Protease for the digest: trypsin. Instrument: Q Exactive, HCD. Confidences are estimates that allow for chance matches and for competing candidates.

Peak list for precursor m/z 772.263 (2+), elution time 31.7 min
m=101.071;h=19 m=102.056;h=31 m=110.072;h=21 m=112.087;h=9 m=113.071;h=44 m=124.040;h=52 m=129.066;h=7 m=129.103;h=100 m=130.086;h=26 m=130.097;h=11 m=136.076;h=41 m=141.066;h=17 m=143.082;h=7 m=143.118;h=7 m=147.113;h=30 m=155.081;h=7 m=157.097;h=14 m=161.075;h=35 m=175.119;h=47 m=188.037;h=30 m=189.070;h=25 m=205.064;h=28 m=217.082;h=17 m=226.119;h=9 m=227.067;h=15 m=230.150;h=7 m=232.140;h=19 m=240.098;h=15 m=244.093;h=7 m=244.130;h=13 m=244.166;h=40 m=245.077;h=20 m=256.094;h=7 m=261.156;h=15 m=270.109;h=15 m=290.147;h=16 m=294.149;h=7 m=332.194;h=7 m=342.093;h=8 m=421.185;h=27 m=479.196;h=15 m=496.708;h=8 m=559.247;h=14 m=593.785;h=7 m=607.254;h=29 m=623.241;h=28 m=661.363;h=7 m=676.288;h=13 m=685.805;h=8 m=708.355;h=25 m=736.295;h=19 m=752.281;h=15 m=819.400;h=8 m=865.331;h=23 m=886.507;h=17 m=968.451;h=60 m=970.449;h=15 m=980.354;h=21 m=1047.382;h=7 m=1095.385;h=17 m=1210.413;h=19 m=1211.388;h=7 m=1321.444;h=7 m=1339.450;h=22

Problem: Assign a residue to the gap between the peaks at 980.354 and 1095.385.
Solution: Measured gap 115.031 versus residue mass 115.027: a match to aspartate (D).

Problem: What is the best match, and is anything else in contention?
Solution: GM[+15.9949]EDDDEEGEMRD (confidence 0.99)

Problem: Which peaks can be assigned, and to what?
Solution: E immonium (102.06); R-NH3 immonium (112.09); b(2)-CH4SO (141.07); b(2) (205.06); b(3)-CH4SO (270.11); y(2) (290.15); y(3) (421.19); y(5) (607.25); y(6) (736.30); y(7) (865.33); y(8) (980.35); y(9) (1095.39); y(10) (1210.41); y(11)-H2O (1321.44); y(11) (1339.45)

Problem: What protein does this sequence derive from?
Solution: Small nuclear ribonucleoprotein F (SmF, Q24297), residues 76 to 88.